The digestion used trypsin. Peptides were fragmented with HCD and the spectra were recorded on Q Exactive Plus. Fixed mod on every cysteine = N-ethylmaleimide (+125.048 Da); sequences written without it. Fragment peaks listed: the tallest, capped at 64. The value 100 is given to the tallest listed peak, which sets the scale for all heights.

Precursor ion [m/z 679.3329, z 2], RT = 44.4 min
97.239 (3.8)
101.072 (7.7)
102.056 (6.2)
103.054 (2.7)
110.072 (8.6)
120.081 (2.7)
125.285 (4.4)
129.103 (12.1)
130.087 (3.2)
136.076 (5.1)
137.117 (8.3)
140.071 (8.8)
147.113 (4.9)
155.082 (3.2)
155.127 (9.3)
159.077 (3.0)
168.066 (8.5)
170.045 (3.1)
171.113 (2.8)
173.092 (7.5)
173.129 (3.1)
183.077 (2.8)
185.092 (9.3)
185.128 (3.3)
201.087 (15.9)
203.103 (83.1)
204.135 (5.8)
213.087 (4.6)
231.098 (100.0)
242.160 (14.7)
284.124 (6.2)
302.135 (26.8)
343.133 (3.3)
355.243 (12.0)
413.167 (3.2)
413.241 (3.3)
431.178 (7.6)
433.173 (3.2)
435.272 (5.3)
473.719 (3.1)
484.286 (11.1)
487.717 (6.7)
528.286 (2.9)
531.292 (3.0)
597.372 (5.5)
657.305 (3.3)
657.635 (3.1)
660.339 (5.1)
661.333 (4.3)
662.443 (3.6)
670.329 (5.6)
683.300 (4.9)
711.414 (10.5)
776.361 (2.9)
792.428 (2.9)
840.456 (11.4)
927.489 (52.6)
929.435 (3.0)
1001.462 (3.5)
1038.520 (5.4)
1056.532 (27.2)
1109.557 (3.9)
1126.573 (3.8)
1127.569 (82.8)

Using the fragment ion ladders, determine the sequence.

Precursor: m/z 679.3329; charge: 2+; neutral mass: 1356.651 Da.

y series, C-terminal residue first, counted from water plus a proton (19.018):
y1 155.127: +136.109 = K(+8.01)
y2 242.160: +87.033 = S
y3 355.243: +113.083 = L/I
y4 484.286: +129.043 = E
y5 597.372: +113.086 = L/I
y6 711.414: +114.042 = N
y7 840.456: +129.042 = E
y8 927.489: +87.033 = S
y9 1056.532: +129.043 = E
y10 1127.569: +71.037 = A
Beyond the last y ion, up to the whole peptide (MH+): 230.09 = tentatively E + T, or M + V, order unknown

The b ladder begins at 1.007 (a proton) and is read from the N-terminus:
b2 231.098: +230.091 = tentatively E + T, or M + V, order unknown
b3 302.135: +71.037 = A
b4 431.178: +129.043 = E

Putting the steps together: [230.091 Da]AESENLELSK[+8.0142]. This is not a full sequence. Leu and Ile weigh the same, so both are written L.

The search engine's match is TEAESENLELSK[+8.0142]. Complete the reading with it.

The gap of 230.091 is TE, calculated 230.090.
The whole peptide comes to 1356.650 Da, against 1356.651 measured.

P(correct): 99%
Ions assigned:
- 102.056: imm(E)
- 137.117: y1-H2O
- 155.127: y1
- 173.092: int(EA-CO)
- 183.077: int(EA-H2O)
- 201.087: int(EA)
- 203.103: a2
- 213.087: b2-H2O
- 231.098: b2
- 242.160: y2
- 284.124: b3-H2O
- 302.135: b3
- 355.243: y3
- 413.167: b4-H2O
- 431.178: b4
- 484.286: y4
- 597.372: y5
- 670.329: precursor-H2O++
- 711.414: y6
- 840.456: y7
- 927.489: y8
- 1038.520: y9-H2O
- 1056.532: y9
- 1109.557: y10-H2O
- 1127.569: y10